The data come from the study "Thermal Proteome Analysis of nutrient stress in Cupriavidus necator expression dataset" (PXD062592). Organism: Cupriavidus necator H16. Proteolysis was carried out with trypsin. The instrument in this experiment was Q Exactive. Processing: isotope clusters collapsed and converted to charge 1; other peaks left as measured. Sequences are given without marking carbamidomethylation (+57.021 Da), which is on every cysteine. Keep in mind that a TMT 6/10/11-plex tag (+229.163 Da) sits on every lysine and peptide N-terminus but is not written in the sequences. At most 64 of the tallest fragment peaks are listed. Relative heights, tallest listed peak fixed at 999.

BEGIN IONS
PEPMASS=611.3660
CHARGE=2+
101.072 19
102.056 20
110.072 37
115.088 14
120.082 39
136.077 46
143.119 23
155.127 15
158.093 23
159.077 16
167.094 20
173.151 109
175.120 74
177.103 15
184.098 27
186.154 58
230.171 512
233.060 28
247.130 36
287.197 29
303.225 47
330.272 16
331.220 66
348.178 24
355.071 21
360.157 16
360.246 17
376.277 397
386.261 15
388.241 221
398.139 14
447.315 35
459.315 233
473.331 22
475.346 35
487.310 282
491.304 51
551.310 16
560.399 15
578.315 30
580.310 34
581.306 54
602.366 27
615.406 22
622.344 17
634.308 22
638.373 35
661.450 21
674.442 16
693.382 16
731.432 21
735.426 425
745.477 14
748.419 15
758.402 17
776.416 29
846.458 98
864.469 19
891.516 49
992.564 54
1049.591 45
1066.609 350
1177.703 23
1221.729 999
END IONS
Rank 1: TGVPFDK
Match confidence: 99%
PTMs: only the fixed ones
Formula: C51[13C]8H94N10[15N]2O15
Precursor error: +0.3 ppm
Explained intensity: 69%
Backbone bonds with an ion: 6 of 6
Specificity: one end was not made by the enzyme
Residues the ladder does not order: none
Peak identities:
376.277 → y1 +K
491.304 → y2 +D
638.373 → y3 +F
735.426 → y4 +P
891.516 → y6 +GV
331.220 → b1 +T
388.241 → b2 +G
487.310 → b3 +V
731.432 → b5 +PF
846.458 → b6 +D
303.225 → a1
360.246 → a2
459.315 → a3
602.366 → precursor-H2O++
1221.729 → precursor
360.157 → internal-PFD
120.082 → imm. F
230.171 → cleaved tag